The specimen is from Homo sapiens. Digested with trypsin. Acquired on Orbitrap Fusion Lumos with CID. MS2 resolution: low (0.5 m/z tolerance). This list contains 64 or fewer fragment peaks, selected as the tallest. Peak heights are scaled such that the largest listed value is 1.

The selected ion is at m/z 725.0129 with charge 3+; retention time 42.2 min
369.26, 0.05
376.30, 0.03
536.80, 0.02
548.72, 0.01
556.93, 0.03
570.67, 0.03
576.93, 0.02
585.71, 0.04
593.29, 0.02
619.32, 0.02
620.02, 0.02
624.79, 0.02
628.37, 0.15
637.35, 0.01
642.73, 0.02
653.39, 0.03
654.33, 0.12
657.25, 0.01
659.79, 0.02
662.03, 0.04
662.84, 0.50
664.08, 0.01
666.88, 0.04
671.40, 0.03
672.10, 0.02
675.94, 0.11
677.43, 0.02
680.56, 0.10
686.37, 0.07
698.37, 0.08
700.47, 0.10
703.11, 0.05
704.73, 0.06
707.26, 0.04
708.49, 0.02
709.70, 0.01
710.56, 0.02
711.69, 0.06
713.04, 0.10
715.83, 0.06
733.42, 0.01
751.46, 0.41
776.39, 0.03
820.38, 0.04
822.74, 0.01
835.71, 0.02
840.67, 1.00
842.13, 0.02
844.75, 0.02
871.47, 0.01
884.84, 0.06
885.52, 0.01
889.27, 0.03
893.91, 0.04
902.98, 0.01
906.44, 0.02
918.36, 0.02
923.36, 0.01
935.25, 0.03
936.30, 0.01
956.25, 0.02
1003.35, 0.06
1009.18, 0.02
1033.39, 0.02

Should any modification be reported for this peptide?
Yes, the peptide carries a TMT 6/10/11-plex tag on the N-terminus and phosphorylation on S10.

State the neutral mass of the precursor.
2172.017 Da, i.e. (m/z − 1.00728) × 3.

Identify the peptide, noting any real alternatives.
(+229.16)-MITNSLNHDS(+79.97)PPSTPPR - firm, 99%

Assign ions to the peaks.
369.26 y3
654.33 y6
751.46 y7
918.36 y8
585.71 y10^2+
776.39 b5
628.37 b9^2+
820.38 y8-H3PO4
536.80 y10-H3PO4^2+
671.40 b4-H2O
662.84 b10-H3PO4^2+

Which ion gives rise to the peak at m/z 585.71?
m/z 585.71 corresponds to y10^2+, i.e. the last 10 residues (HDSPPSTPPR), charge 2+.

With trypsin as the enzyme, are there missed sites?
Count: 0.